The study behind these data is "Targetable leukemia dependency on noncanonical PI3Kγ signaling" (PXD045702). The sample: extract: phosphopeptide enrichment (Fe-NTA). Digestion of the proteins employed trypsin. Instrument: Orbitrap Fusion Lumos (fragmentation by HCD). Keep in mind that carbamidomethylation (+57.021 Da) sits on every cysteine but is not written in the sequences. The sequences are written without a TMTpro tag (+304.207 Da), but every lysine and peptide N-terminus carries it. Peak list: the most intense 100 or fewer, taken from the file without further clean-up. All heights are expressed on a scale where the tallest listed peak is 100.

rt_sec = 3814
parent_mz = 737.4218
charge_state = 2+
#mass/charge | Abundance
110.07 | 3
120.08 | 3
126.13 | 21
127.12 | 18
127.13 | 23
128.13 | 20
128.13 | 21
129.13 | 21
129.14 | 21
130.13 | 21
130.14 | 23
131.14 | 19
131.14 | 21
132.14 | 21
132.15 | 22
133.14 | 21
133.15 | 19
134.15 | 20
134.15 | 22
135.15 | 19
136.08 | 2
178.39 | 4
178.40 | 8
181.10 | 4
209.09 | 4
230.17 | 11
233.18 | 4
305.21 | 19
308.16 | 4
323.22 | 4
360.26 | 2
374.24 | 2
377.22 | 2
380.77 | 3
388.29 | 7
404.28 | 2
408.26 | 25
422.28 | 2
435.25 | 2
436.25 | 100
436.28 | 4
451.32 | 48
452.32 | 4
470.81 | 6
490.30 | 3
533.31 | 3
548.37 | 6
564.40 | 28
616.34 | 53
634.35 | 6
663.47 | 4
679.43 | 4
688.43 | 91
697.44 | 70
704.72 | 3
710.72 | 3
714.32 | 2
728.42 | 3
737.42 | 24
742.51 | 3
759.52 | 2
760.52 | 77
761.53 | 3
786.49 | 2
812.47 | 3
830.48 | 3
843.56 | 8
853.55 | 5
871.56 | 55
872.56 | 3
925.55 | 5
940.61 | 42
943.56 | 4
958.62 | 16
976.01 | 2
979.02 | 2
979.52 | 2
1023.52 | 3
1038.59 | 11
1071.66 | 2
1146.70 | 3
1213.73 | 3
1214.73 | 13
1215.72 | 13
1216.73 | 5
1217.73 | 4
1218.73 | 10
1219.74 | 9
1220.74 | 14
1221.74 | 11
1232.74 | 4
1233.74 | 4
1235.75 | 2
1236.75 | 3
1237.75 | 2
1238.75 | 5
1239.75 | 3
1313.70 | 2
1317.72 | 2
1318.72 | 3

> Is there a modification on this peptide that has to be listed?
Yes, modified as follows: phosphorylation on T3.

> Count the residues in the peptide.
Its length is 7 residues.

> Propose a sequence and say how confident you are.
* MPT(ph)PVIK | 99%

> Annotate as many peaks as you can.
126.13 -> reporter ion, 127.12 -> reporter ion, 127.13 -> reporter ion, 128.13 -> reporter ion, 128.13 -> reporter ion, 129.13 -> reporter ion, 129.14 -> reporter ion, 130.13 -> reporter ion, 130.14 -> reporter ion, 131.14 -> reporter ion, 131.14 -> reporter ion, 132.14 -> reporter ion, 132.15 -> reporter ion, 133.14 -> reporter ion, 133.15 -> reporter ion, 134.15 -> reporter ion, 134.15 -> reporter ion, 135.15 -> reporter ion, 305.21 -> whole tag, 380.77 -> y4(2+), 408.26 -> a1, 422.28 -> y5-98(2+), 436.25 -> b1, 451.32 -> y1, 452.32 -> y1+i, 470.81 -> y6-98(2+), 533.31 -> b2, 564.40 -> y2, 616.34 -> b3-98, 663.47 -> y3, 688.43 -> precursor-98(2+), 714.32 -> b3, 728.42 -> precursor-18(2+), 737.42 -> precursor(2+), 742.51 -> y4-18, 760.52 -> y4, 761.53 -> y4+i, 812.47 -> b5-98, 843.56 -> y5-98, 925.55 -> b6-98, 940.61 -> y6-98, 1023.52 -> b6, 1038.59 -> y6

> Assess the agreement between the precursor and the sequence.
Theoretical m/z = 737.4234, thus error = -2.2 ppm.

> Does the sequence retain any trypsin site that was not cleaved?
Missed sites: 0.

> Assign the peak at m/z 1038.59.
The ion observed at m/z 1038.59 is y6. It represents the last 6 residues (PTPVIK), charge 1+.

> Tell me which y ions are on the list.
y1, y2, y3, y4 and y6.